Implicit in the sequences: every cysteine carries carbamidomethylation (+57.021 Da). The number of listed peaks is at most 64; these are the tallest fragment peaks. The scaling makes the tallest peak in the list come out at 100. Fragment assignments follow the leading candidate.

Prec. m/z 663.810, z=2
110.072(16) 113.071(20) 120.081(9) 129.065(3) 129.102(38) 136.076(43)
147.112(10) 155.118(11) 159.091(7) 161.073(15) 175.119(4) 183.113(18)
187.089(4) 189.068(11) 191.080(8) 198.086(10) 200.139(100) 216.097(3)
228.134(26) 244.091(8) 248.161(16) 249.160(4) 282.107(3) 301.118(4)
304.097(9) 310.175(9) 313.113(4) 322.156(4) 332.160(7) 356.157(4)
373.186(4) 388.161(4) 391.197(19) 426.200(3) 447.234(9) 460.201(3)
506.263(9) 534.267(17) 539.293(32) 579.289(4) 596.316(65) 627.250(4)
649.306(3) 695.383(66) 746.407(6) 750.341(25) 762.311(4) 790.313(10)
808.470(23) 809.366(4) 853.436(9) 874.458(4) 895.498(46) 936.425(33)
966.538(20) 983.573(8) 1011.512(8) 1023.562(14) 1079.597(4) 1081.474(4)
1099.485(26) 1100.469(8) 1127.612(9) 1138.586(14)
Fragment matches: a(2) (200.139); immonium Y (136.076); y(1)-H2O (129.102); y(7) (936.425); b(2) (228.134); y(8) (1099.485); y(6) (750.341); b(3) (391.197); y(4) (534.267); immonium H (110.072); y(1) (147.112); y(3) (447.234); y(2) (310.175); immonium W (159.091); SHY internal (388.161); y(8)-H2O (1081.474); b(3)-H2O (373.186); y(7)-NH3^2 (460.201)
Rank 1: NLYWTDSHYK
ID confidence: 0.99
Alternatives: none
PTMs: none
Calculated monoisotopic mass: 1325.6041 Da
Source protein: Low-density lipoprotein receptor-related protein 2 (LRP2, P98164)
Species: Homo sapiens
Precursor neutral mass: 1325.605 Da

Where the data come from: The sample is from Homo sapiens. Enzyme used for proteolysis: trypsin. MS used: Q Exactive HF.